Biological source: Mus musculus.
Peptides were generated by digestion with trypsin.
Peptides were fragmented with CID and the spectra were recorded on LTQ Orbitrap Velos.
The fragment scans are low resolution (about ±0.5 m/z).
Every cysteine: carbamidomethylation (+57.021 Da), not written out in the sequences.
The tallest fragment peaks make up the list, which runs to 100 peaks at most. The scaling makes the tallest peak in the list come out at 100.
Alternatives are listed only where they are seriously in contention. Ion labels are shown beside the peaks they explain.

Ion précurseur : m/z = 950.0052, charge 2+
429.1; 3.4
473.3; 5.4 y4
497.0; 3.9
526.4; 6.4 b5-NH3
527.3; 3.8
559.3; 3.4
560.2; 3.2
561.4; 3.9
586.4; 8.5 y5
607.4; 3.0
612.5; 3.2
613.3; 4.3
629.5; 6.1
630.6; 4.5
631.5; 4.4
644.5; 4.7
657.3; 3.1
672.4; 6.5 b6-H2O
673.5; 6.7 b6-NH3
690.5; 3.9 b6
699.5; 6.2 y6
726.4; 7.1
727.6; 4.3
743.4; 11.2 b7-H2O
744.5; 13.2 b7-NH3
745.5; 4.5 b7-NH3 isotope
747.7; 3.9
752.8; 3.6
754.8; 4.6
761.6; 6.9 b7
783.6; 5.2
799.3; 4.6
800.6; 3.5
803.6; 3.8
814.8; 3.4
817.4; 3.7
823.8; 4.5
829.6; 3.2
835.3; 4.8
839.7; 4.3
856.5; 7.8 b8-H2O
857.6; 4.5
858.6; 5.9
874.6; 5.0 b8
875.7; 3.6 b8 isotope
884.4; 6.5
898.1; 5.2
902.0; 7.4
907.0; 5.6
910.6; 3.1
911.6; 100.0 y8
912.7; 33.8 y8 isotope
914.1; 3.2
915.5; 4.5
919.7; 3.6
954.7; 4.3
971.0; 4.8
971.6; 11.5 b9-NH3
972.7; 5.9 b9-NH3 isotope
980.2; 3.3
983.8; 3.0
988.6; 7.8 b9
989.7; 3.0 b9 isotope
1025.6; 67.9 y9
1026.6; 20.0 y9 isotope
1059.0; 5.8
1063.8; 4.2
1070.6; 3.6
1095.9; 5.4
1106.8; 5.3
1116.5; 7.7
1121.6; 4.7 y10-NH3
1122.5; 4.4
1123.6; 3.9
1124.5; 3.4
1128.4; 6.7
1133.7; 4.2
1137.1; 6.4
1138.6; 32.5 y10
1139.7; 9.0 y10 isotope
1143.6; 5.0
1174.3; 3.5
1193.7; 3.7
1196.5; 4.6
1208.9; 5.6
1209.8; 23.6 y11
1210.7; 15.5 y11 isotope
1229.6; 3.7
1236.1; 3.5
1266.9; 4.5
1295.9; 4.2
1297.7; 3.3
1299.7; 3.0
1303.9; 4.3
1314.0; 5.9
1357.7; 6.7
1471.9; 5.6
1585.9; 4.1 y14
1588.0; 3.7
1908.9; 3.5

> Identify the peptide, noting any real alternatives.
SLIDNFALNPDILCSAK(+8.01)
Certainty: 99%

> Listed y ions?
y4, y5, y6, y8, y9, y10, y11 and y14.